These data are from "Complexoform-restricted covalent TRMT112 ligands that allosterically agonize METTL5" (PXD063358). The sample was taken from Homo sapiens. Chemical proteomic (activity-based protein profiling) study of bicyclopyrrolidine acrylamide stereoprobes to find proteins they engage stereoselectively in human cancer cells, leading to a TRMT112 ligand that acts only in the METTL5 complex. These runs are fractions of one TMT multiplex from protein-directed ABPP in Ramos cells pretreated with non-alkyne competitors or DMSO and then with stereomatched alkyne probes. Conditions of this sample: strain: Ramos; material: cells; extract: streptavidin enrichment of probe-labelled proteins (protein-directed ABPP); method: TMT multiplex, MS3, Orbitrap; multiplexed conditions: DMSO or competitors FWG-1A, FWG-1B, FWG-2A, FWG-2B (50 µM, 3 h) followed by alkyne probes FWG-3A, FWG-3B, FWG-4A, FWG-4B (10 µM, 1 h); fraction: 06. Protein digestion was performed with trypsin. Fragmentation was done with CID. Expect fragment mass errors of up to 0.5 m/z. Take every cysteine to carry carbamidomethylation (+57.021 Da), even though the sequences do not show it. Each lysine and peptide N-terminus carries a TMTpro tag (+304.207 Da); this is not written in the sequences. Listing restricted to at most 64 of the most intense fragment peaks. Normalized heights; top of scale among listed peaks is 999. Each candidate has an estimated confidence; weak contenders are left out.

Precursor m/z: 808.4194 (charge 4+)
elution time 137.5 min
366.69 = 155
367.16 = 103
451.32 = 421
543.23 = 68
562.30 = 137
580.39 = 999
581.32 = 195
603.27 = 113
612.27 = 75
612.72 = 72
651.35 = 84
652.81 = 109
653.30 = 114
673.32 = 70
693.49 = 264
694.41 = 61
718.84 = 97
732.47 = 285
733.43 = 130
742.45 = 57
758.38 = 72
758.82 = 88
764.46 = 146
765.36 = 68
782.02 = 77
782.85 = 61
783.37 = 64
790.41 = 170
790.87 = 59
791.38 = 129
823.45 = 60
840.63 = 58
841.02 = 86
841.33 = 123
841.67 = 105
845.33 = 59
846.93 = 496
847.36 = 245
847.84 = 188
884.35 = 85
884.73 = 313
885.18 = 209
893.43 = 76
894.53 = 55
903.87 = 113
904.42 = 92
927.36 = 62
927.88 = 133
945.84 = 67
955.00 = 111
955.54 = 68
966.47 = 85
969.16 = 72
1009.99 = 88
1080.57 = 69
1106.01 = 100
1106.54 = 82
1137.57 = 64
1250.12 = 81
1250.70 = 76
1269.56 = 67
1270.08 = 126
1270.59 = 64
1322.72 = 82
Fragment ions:
451.32	y1
580.39	y2
693.49	y3
764.46	y4
955.00	y13++
651.35	b3
893.43	b5
1322.72	b9
847.36	b12++
903.87	b13++
1106.01	b16++
1270.08	b19++
562.30	y2-H2O
581.32	y2 13C
694.41	y3 13C
894.53	b5 13C
Match: AFQNQENSVNQEIEQFQQAIEK (0.90)
Modified residues: only the fixed ones
Chemical formula: C128[13C]14H222N34[15N]4O47
Calculated monoisotopic mass: 3229.6501 Da
Intensity explained: 38%
Backbone bonds with an ion: 10 of 21
Species: Homo sapiens